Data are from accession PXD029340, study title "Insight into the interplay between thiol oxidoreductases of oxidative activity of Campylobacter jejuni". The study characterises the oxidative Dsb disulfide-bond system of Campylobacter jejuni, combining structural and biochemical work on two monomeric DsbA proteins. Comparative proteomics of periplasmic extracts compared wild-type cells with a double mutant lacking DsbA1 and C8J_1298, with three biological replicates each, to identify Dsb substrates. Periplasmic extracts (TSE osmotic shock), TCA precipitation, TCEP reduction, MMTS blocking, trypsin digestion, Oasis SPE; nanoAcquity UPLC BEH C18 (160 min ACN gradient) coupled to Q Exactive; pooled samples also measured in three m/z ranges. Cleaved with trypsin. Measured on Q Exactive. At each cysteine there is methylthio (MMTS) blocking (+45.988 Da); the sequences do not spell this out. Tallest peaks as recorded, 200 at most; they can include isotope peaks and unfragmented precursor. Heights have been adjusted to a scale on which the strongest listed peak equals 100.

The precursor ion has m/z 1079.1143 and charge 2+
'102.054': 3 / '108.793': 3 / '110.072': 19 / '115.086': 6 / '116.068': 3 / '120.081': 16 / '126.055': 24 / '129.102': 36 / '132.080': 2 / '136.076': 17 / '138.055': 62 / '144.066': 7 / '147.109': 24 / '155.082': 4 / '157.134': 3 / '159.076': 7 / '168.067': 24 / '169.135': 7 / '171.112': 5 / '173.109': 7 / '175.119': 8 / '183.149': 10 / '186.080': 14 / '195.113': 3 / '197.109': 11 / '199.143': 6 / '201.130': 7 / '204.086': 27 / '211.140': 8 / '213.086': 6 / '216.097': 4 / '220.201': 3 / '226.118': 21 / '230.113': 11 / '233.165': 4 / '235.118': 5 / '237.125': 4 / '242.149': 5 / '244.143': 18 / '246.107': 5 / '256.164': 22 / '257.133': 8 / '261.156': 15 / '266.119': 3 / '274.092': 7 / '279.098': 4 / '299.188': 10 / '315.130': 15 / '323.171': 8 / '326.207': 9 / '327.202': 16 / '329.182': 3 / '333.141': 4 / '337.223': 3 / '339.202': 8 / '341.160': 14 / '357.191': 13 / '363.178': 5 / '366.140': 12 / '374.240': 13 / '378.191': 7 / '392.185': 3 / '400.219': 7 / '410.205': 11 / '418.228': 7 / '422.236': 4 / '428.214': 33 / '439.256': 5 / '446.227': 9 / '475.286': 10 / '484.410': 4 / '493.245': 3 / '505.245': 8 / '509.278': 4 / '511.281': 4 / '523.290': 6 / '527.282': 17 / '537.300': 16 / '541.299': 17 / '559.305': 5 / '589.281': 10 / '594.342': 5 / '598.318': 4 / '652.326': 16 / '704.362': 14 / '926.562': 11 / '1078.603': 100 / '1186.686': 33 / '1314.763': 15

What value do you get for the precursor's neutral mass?
2156.214 Da, where the mass equals 2 times (m/z − 1.00728).

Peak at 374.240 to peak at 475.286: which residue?
The two peaks differ by 101.046; this matches threonine (T), residue mass 101.048.

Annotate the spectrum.
y3+ at 374.24 | y4+ at 475.29 | y8+ at 926.56 | y10+ at 1186.69 | y11+ at 1314.76 | b2+ at 159.08 | b3+ at 246.11 | b4+ at 333.14 | b5+ at 446.23 | b6+ at 559.31 | y1-H2O+ at 129.10 | b4-H2O+ at 315.13 | b5-H2O+ at 428.21 | b6-H2O+ at 541.30 | b7-H2O+ at 598.32 | a5+ at 418.23 | int. LTN at 329.18 | int. PQL at 339.20 | immonium Y at 136.08

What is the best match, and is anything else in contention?
SASSILGQVKPYPQLLTNLK
ID confidence: very strong
Lower-ranked matches: -

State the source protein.
Phosphoglucosamine mutase (glmM, A8FKE8), residues 359 to 378.

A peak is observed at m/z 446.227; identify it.
The ion b5+ gives the peak at m/z 446.227; it corresponds to the first 5 residues (SASSI), charge 1+.

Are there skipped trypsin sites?
It has none.

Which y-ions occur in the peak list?
y3, y4, y8, y10 and y11.